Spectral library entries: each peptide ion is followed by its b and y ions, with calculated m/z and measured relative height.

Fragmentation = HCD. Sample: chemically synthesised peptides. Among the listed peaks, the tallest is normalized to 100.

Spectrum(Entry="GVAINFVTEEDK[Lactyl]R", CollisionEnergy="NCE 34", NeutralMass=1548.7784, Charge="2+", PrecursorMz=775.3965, msms=[
    (157.097, 41, "b(2)"),
    (175.119, 29, "y(1)"),
    (228.134, 93, "b(3)"),
    (375.235, 58, "y(2)"),
    (455.261, 5, "b(5)"),
    (490.262, 9, "y(3)"),
    (602.330, 4, "b(6)"),
    (619.305, 14, "y(4)"),
    (748.347, 21, "y(5)"),
    (849.395, 98, "y(6)"),
    (948.463, 81, "y(7)"),
    (1095.532, 58, "y(8)"),
    (1209.575, 100, "y(9)"),
    (1322.659, 15, "y(10)"),
    (1393.696, 7, "y(11)")
])

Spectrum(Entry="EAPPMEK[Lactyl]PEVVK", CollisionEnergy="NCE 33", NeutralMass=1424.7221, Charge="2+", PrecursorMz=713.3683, msms=[
    (147.113, 86, "y(1)"),
    (201.087, 15, "b(2)"),
    (246.181, 63, "y(2)"),
    (345.250, 24, "y(3)"),
    (474.292, 20, "y(4)"),
    (476.726, 5, "b(8)++"),
    (541.247, 5, "b(9)++"),
    (952.444, 21, "b(8)"),
    (1081.487, 100, "b(9)"),
    (1180.555, 34, "b(10)"),
    (1279.624, 9, "b(11)")
])

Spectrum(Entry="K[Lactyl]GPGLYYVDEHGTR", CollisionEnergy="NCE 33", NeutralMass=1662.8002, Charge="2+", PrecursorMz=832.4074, msms=[
    (175.119, 10, "y(1)"),
    (258.145, 16, "b(2)"),
    (276.167, 3, "y(2)"),
    (333.188, 11, "y(3)"),
    (355.198, 7, "b(3)"),
    (412.219, 11, "b(4)"),
    (470.247, 24, "y(4)"),
    (488.728, 2, "y(8)++"),
    (525.303, 10, "b(5)"),
    (570.259, 5, "y(9)++"),
    (599.290, 34, "y(5)"),
    (626.801, 3, "y(10)++"),
    (655.312, 3, "y(11)++"),
    (688.366, 6, "b(6)"),
    (694.828, 3, "b(12)++"),
    (703.839, 32, "y(12)++"),
    (714.317, 31, "y(6)"),
    (732.349, 9, "y(13)++"),
    (813.385, 36, "y(7)"),
    (851.430, 2, "b(7)"),
    (950.498, 1, "b(8)"),
    (976.448, 72, "y(8)"),
    (1139.512, 100, "y(9)"),
    (1252.596, 19, "y(10)"),
    (1309.617, 21, "y(11)"),
    (1331.627, 1, "b(11)"),
    (1388.648, 1, "b(12)"),
    (1406.670, 24, "y(12)"),
    (1463.691, 16, "y(13)")
])

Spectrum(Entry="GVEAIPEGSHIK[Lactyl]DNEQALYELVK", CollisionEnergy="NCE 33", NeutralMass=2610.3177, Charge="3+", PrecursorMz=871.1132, msms=[
    (147.113, 38, "y(1)"),
    (157.097, 56, "b(2)"),
    (246.181, 12, "y(2)"),
    (286.140, 63, "b(3)"),
    (357.177, 77, "b(4)"),
    (359.265, 10, "y(3)"),
    (488.308, 12, "y(4)"),
    (651.371, 14, "y(5)"),
    (696.356, 10, "b(7)"),
    (886.465, 15, "y(14)++"),
    (1071.539, 100, "y(18)++"),
    (1163.600, 11, "y(20)++"),
    (1321.663, 11, "y(11)"),
    (1521.780, 16, "y(12)")
])

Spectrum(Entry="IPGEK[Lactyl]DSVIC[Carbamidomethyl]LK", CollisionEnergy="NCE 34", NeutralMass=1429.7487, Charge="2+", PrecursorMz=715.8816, msms=[
    (147.113, 100, "y(1)"),
    (211.144, 30, "b(2)"),
    (260.197, 53, "y(2)"),
    (268.166, 10, "b(3)"),
    (397.208, 19, "b(4)"),
    (712.351, 14, "b(6)"),
    (799.383, 13, "b(7)"),
    (898.452, 79, "b(8)"),
    (1011.536, 30, "b(9)"),
    (1220.619, 31, "y(10)")
])

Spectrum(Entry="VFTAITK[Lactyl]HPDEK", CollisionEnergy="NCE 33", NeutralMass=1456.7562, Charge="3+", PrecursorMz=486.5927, msms=[
    (147.113, 56, "y(1)"),
    (247.144, 35, "b(2)"),
    (276.155, 51, "y(2)"),
    (313.151, 6, "y(5)++"),
    (348.192, 7, "b(3)"),
    (391.182, 15, "y(3)"),
    (419.229, 9, "b(4)"),
    (463.733, 21, "y(7)++"),
    (488.235, 100, "y(4)"),
    (520.275, 18, "y(8)++"),
    (555.793, 22, "y(9)++"),
    (606.317, 16, "y(10)++"),
    (625.294, 45, "y(5)"),
    (825.410, 20, "y(6)"),
    (926.458, 85, "y(7)"),
    (1039.542, 41, "y(8)"),
    (1110.579, 14, "y(9)")
])

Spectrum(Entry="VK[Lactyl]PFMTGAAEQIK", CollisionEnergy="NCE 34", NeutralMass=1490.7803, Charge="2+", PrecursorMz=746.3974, msms=[
    (147.113, 5, "y(1)"),
    (260.197, 3, "y(2)"),
    (300.192, 36, "b(2)"),
    (388.255, 5, "y(3)"),
    (397.245, 1, "b(3)"),
    (517.298, 7, "y(4)"),
    (544.313, 1, "b(4)"),
    (588.335, 9, "y(5)"),
    (596.805, 10, "y(11)++"),
    (659.372, 11, "y(6)"),
    (675.353, 1, "b(5)"),
    (696.863, 3, "y(12)++"),
    (716.394, 17, "y(7)"),
    (817.441, 25, "y(8)"),
    (904.460, 1, "b(8)"),
    (948.482, 31, "y(9)"),
    (1095.550, 15, "y(10)"),
    (1192.603, 100, "y(11)")
])

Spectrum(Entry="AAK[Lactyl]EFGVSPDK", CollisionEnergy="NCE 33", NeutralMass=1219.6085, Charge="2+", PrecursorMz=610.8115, msms=[
    (143.081, 16, "b(2)"),
    (147.113, 32, "y(1)"),
    (262.140, 13, "y(2)"),
    (343.198, 74, "b(3)"),
    (359.193, 90, "y(3)"),
    (446.225, 76, "y(4)"),
    (472.240, 12, "b(4)"),
    (480.245, 1, "b(9)++"),
    (539.774, 19, "y(9)++"),
    (545.293, 9, "y(5)"),
    (575.293, 3, "y(10)++"),
    (602.314, 59, "y(6)"),
    (619.309, 2, "b(5)"),
    (676.330, 3, "b(6)"),
    (749.383, 100, "y(7)"),
    (775.398, 2, "b(7)"),
    (878.425, 99, "y(8)"),
    (1078.542, 37, "y(9)"),
    (1149.579, 3, "y(10)")
])

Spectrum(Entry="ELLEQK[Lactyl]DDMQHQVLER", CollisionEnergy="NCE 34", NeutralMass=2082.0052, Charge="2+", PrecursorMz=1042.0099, msms=[
    (175.119, 53, "y(1)"),
    (243.134, 100, "b(2)"),
    (304.162, 19, "y(2)"),
    (356.218, 15, "b(3)"),
    (417.246, 47, "y(3)"),
    (485.261, 11, "b(4)"),
    (516.314, 29, "y(4)"),
    (644.373, 48, "y(5)"),
    (735.854, 19, "y(11)++"),
    (781.432, 63, "y(6)"),
    (813.435, 9, "b(6)"),
    (864.404, 21, "y(13)++"),
    (909.490, 34, "y(7)"),
    (920.947, 20, "y(14)++"),
    (977.489, 10, "y(15)++"),
    (1040.531, 41, "y(8)"),
    (1155.557, 34, "y(9)"),
    (1270.584, 83, "y(10)"),
    (1470.701, 68, "y(11)"),
    (1598.759, 25, "y(12)"),
    (1727.802, 14, "y(13)")
])

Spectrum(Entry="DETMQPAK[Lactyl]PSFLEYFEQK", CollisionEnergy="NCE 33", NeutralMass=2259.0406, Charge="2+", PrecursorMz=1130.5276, msms=[
    (147.113, 7, "y(1)"),
    (245.077, 35, "b(2)"),
    (275.171, 5, "y(2)"),
    (346.124, 63, "b(3)"),
    (404.214, 7, "y(3)"),
    (477.165, 5, "b(4)"),
    (551.282, 15, "y(4)"),
    (605.224, 3, "b(5)"),
    (714.346, 22, "y(5)"),
    (744.374, 3, "y(11)++"),
    (773.313, 1, "b(7)"),
    (828.419, 5, "y(13)++"),
    (843.388, 12, "y(6)"),
    (956.472, 11, "y(7)"),
    (973.430, 5, "b(8)"),
    (1103.541, 7, "y(8)"),
    (1190.573, 4, "y(9)"),
    (1287.626, 100, "y(10)"),
    (1487.742, 11, "y(11)"),
    (1558.779, 5, "y(12)"),
    (1655.832, 40, "y(13)")
])